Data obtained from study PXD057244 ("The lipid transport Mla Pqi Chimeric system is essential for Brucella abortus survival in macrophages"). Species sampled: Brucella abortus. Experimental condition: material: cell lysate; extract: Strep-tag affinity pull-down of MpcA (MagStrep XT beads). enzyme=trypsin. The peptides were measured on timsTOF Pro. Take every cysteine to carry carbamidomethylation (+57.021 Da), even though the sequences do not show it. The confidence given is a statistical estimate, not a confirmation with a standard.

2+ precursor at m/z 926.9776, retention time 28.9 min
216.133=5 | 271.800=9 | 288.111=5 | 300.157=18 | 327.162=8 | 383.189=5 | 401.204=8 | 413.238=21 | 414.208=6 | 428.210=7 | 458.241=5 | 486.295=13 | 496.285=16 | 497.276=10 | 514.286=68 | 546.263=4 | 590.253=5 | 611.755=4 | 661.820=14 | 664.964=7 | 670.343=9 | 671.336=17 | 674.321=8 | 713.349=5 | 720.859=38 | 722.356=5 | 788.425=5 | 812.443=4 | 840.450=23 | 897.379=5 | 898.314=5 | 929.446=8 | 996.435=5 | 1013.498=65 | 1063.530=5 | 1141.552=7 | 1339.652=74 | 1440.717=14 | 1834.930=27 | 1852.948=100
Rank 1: ADIITPTQPEIQDQQR
Probability correct: 90%
PTMs: none | Chemical formula: C78H129N23O29 | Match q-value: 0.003 | From protein: Outer membrane protein beta-barrel domain-containing protein (BruAb1_1464, Q57C42) | Location: 21-36 | Measured neutral mass: 1851.941 Da | Termini: one end was not made by the enzyme
Peaks accounted for: 1852.948 = precursor; 1339.652 = y11; 514.286 = b5; 1013.498 = y8; 720.859 = y12++; 840.450 = b8; 413.238 = b4; 300.157 = b3; 496.285 = b5-H2O; 1440.717 = y12; 661.820 = y11-NH3++; 486.295 = a5; 670.343 = y11++; 674.321 = y5; 1141.552 = y9; 414.208 = y3-NH3; 546.263 = y4